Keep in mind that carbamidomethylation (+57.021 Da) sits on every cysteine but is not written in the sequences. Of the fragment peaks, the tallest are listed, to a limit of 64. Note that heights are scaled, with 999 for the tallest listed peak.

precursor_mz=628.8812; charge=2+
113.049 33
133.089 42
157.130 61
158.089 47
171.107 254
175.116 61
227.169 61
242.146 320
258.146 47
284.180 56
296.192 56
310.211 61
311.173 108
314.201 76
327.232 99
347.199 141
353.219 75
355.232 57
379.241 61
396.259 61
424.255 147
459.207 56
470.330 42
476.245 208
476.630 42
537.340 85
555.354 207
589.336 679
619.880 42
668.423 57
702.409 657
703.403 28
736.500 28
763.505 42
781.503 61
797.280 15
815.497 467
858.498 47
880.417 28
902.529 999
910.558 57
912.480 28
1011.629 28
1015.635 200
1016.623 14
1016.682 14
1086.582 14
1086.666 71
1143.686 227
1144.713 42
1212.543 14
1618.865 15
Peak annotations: 175.116 y1; 347.199 y3; 476.245 y4; 589.336 y5; 702.409 y6; 815.497 y7; 902.529 y8; 1015.635 y9; 1086.666 y10; 1143.686 y11; 242.146 b3; 355.232 b4; 555.354 b6; 668.423 b7; 781.503 b8; 910.558 b9; 424.255 b5-H2O; 537.340 b6-H2O; 763.505 b8-H2O; 619.880 precursor-H2O++
Potential peptides:
1. LGALSLLLETAR 99%
Modifications: none | Elemental formula: C56H101N15O17

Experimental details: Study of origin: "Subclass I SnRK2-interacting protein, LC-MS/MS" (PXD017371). Source species: Arabidopsis thaliana. Sample details: material: seedlings, GFP immunoprecipitate; extract: anti-GFP co-immunoprecipitation. The protease used was trypsin. Run on TripleTOF 5600.